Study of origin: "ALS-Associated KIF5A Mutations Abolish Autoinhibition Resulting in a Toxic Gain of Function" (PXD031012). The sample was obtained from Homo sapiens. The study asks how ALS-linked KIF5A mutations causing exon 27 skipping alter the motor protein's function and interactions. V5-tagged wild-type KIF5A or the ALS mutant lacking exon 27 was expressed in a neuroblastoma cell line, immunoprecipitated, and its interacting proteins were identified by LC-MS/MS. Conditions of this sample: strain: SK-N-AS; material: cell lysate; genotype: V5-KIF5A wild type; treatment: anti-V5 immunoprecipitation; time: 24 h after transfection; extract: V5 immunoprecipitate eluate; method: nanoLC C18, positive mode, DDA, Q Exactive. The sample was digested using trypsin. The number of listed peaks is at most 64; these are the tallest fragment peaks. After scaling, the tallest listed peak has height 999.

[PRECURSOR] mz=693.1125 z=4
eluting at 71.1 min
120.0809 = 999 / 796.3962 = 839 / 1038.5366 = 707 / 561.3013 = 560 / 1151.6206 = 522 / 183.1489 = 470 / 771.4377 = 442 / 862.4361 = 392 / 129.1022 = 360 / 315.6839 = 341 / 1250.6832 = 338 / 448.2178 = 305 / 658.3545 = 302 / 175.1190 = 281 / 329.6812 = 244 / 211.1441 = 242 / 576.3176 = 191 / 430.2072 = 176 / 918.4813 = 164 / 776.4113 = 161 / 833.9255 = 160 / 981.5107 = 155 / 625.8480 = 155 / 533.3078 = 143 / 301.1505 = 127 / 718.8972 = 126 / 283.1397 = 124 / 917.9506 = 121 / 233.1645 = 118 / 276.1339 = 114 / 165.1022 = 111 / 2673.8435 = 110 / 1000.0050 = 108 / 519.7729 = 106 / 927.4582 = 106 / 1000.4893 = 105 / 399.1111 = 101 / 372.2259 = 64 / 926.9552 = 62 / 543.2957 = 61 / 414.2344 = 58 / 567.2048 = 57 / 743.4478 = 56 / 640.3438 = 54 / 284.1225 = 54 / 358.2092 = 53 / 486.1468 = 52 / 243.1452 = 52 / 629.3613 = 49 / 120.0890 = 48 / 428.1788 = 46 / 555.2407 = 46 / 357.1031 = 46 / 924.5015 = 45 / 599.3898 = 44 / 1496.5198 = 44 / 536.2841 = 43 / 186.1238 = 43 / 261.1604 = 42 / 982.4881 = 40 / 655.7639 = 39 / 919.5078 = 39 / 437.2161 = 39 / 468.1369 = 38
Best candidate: GDKFIPIFQGDDSVVIGGKPYVFDR
Certainty: 99%
Mods: none | Formula: C129H193N31O37 | Monoisotopic mass: 2768.4174 Da | Cleavages seen: 18 of 24 | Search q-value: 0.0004 | Protein match: Kinesin heavy chain isoform 5A (KIF5A, Q12840) | Location: 27-51 | Observed mass: 2768.421 Da | Residues the ladder does not order: G1-K3, F8-Q9, S13-V14, P20-Y21, F23-D24
Annotated peaks:
120.08,immonium F
175.12,y1
183.15,int. IP-28
186.12,int. GK
211.14,int. IP
233.16,int. FI-28
243.15,int. GGK
261.16,int. FI
276.13,int. FQ
283.14,b3-18
284.12,b3-17
301.15,b3
329.68,b6(2+)
430.21,b4-18
437.22,y3
448.22,b4
519.77,y9(2+)
533.31,a5
536.28,y4
543.30,b5-18
561.30,b5
576.32,y10(2+)
625.85,y11(2+)
640.34,b6-18
658.35,b6
718.90,y13(2+)
743.45,a7
771.44,b7
776.41,y14(2+)
796.40,y6
833.93,y15(2+)
862.44,y16(2+)
917.95,y17-17(2+)
924.50,y7
981.51,y8
1000.01,y18(2+)
1038.54,y9
1151.62,y10
1250.68,y11